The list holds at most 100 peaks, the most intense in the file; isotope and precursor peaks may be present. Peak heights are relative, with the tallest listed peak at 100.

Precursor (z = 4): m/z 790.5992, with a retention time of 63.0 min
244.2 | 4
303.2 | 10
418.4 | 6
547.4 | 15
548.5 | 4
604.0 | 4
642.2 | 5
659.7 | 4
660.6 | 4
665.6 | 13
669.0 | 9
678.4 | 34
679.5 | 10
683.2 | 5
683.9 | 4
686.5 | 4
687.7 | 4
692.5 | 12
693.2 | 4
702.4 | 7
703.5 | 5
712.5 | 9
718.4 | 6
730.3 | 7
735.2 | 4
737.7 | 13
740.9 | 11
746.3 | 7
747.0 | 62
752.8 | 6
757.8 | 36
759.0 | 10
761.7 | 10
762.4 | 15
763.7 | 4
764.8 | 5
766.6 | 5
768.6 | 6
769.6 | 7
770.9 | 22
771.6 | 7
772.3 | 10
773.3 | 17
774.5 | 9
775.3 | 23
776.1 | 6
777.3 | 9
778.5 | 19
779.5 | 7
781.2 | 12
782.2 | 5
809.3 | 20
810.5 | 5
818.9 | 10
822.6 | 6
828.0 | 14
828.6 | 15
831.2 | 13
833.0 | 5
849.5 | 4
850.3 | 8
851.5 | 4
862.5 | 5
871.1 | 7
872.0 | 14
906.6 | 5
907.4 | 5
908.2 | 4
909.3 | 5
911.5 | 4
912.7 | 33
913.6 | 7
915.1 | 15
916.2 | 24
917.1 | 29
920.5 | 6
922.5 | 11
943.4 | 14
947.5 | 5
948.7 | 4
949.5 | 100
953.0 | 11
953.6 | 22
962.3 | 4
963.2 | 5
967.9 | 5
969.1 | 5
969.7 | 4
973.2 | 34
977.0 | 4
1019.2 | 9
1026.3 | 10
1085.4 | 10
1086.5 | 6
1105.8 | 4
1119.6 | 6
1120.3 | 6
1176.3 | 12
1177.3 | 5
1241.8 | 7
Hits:
1. DQAPHDADTGTNLYGHHPFYLMMEDAGR (prob. 99%)
Modified residues: none
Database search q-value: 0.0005
Protein: P-type domain-containing protein (A0A8W8P450)
Position in protein: 296-323
Order taken from the database: D1-Q2, H5-A7, T9-T11, G15-H17, P18-F19, A26-R28
Explained peaks:
* 303.2 = y3 +AGR
* 418.4 = y4 +D
* 547.4 = y5 +E
* 678.4 = y6 +M
* 809.3 = y7 +M
* 922.5 = y8 +L
* 1085.4 = y9 +Y
* 665.6 = y11^2 +PF
* 831.2 = y14^2 +GHH
* 912.7 = y15^2 +Y
* 969.1 = y16^2 +L
* 1026.3 = y17^2 +N
* 917.1 = y24^3
* 949.5 = y25^3 +P
* 973.2 = y26^3 +A
* 244.2 = b2 +DQ
* 735.2 = b7
* 850.3 = b8 +D
* 669.0 = b13^2
* 916.2 = b17^2
* 692.5 = b19^3 +PF
* 1119.6 = b20^2 +Y
* 747.0 = b20^3
* 1176.3 = b21^2 +L
* 1241.8 = b22^2 +M
* 872.0 = b23^3 +M
* 915.1 = b24^3 +E
* 548.5 = y5 13C
* 679.5 = y6 13C
* 810.5 = y7 13C
* 851.5 = b8 13C
* 1086.5 = y9 13C

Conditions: Taxon: Magallana gigas. The enzyme used for digestion was trypsin. These are CID spectra. Low-resolution MS/MS; allow 0.5 m/z on fragment masses.